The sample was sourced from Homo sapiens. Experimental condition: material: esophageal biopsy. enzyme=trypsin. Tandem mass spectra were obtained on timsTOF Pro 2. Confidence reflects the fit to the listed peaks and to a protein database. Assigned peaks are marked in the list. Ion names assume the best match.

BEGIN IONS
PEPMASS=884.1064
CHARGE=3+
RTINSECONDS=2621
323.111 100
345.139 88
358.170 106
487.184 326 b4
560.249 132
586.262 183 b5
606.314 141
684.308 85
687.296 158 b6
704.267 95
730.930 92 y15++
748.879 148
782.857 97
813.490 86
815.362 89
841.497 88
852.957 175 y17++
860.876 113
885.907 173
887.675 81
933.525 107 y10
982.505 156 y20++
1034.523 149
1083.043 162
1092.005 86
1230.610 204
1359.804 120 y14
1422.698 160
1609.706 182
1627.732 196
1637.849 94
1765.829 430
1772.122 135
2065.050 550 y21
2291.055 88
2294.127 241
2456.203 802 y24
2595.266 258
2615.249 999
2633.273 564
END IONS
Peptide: GHYEVTGSDDETGKLQGSGVSLASKK
Estimated probability: 90%
Not ruled out: -
Modifications: none | Chemical formula: C111H180N32O43 | Theoretical neutral mass: 2649.2882 Da | Matched intensity: 32% | Bonds covered: 8 of 25 | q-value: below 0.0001 | Protein match: Neuroblast differentiation-associated protein AHNAK (AHNAK, Q09666) | Species: Homo sapiens | Measured neutral mass: 2649.297 Da